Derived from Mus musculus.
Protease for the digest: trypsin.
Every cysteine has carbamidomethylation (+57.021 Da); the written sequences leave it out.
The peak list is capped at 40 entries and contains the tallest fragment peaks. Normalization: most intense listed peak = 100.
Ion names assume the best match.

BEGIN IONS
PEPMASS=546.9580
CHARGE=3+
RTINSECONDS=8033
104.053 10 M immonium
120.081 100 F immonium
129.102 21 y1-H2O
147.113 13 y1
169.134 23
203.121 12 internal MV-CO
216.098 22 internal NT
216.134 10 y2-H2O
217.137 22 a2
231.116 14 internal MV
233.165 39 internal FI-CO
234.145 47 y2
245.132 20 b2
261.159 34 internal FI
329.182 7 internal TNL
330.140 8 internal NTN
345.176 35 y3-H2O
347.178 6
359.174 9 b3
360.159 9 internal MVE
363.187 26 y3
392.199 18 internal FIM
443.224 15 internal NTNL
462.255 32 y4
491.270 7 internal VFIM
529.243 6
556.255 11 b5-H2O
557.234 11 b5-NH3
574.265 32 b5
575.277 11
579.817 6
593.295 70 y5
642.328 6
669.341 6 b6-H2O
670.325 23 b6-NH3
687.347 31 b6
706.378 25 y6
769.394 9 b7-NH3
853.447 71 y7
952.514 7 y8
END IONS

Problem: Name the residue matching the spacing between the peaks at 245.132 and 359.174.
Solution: Gap of 114.042 observed, consistent with residue mass 114.043 for asparagine (N).

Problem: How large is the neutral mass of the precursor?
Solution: Take the m/z, subtract 1.00728, multiply what remains by 3, and you get 1637.852 Da.

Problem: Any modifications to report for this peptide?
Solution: No, none to report.

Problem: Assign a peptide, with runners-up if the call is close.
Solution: {"LMNTNLVFIMVESK": "firm, 99%"}

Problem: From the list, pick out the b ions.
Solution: b2, b3, b5 and b6.